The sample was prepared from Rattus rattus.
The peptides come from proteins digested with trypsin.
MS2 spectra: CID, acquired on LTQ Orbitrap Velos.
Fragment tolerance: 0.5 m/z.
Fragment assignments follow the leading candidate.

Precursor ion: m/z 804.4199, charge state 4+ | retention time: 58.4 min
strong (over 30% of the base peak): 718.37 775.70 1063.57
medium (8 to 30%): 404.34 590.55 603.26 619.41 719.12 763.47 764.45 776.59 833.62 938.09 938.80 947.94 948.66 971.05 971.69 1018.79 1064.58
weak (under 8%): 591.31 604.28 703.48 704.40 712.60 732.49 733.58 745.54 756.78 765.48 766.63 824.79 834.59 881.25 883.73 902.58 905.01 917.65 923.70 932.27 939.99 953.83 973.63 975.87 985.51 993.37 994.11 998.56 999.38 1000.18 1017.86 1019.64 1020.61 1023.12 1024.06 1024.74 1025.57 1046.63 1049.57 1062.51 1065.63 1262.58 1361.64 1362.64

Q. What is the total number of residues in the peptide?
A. 25 amino acid residues.

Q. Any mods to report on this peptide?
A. Yes, the following: an iTRAQ 8-plex tag on the N-terminus.

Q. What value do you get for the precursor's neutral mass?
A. 3213.650 Da; that is (m/z − 1.00728) times 4.

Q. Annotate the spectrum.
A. 763.47: y(7); 590.55: y(10) 2+; 775.70: y(13) 2+; 883.73: y(15) 2+; 947.94: y(16) 2+; 718.37: y(18) 3+; 938.09: y(24) 3+; 404.34: b(1); 619.41: b(3); 732.49: b(4); 948.66: b(6); 1063.57: b(7); 833.62: b(12) 2+; 1018.79: b(15) 2+; 745.54: y(7)-H2O; 902.58: y(8)-NH3; 1049.57: y(9)-NH3; 1046.63: b(7)-NH3; 733.58: b(4) 13C; 764.45: y(7) 13C; 1064.58: b(7) 13C

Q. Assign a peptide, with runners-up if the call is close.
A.
- (itraq8)-VTNLSEDTRETDLQELFRPFGSISR 99%

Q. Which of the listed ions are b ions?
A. b1, b3, b4, b6, b7, b12 and b15.

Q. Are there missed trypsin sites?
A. 1 skipped, after R9.

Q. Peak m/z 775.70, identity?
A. That's y(13) 2+ at m/z 775.70, in other words the last 13 residues (LQELFRPFGSISR), charge 2+.